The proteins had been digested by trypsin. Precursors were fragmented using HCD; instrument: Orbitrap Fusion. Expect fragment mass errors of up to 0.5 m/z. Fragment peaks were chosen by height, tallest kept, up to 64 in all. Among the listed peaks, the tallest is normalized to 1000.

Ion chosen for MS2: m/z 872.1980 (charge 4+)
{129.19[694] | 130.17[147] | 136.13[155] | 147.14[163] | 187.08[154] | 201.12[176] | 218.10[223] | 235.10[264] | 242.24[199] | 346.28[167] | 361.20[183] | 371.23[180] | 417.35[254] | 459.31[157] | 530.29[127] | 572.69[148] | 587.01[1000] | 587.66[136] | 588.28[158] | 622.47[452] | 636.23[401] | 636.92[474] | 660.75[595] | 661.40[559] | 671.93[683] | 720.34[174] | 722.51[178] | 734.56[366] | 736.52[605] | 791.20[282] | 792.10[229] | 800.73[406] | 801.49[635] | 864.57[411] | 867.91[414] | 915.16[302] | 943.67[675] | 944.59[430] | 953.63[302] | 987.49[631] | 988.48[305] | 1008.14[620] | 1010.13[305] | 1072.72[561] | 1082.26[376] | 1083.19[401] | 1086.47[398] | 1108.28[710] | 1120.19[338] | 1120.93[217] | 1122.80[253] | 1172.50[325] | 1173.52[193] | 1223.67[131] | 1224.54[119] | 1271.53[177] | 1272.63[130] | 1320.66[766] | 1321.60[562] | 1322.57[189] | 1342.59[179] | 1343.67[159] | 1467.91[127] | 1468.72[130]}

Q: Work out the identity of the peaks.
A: 147.14 y1, 218.10 y2, 346.28 y3, 459.31 y4, 530.29 y5, 801.49 y8, 987.49 y10, 1086.47 y11, 1223.67 y12, 1320.66 y13, 1467.91 y14, 734.56 y14^2+, 791.20 y15^2+, 864.57 y16^2+, 915.16 y17^2+, 943.67 y18^2+, 1008.14 y19^2+, 1072.72 y20^2+, 1108.28 y21^2+, 1082.26 y29^3+, 1120.19 y30^3+, 242.24 b2, 1172.50 b9, 1271.53 b10, 1342.59 b11, 671.93 b11^2+, 736.52 b12^2+, 953.63 b16^2+, 1010.13 b17^2+, 129.19 y1-H2O, 201.12 y2-NH3, 371.23 b3-H2O, 361.20 a3, 636.23 b10^2+ or b16^3+, 800.73 b13^2+ or b20^3+, 867.91 parent-H2O^4+, 136.13 Imm-Y, 988.48 y10 isotope, 1173.52 b9 isotope, 1224.54 y12 isotope, 1272.63 b10 isotope, 1321.60 y13 isotope, 1343.67 b11 isotope, 1468.72 y14 isotope

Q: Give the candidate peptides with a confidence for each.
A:
  KLFDRYYGEVAEEGTFLFPHVADTLGALQAK, probability 0.99

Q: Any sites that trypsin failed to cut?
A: Yes, 2; the enzyme did not cut after K1 and R5.

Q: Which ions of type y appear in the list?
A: y1, y2, y3, y4, y5, y8, y10, y11, y12, y13, y14, y15, y16, y17, y18, y19, y20, y21, y29 and y30.

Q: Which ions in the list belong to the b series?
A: b2, b9, b10, b11, b12, b16 and b17.

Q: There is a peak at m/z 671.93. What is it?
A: The peak at m/z 671.93 comes from b11^2+, that is, the first 11 residues (KLFDRYYGEVA), charge 2+.